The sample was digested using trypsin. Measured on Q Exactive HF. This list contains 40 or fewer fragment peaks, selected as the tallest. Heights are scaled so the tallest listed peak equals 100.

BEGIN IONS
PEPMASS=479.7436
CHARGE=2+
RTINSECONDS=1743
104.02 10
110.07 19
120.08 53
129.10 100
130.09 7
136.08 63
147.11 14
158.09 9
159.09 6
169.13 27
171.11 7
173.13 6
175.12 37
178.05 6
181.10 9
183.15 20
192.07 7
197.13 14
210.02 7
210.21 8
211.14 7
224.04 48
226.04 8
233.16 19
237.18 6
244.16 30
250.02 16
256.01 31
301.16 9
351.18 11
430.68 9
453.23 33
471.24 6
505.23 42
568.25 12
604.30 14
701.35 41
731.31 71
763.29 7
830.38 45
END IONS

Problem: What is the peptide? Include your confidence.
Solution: KVYDFMR (99%)

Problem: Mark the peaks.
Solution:
- 175.12: y1
- 453.23: y3
- 568.25: y4
- 731.31: y5
- 830.38: y6
- 158.09: y1-NH3
- 211.14: b2-NH3
- 120.08: immonium F
- 136.08: immonium Y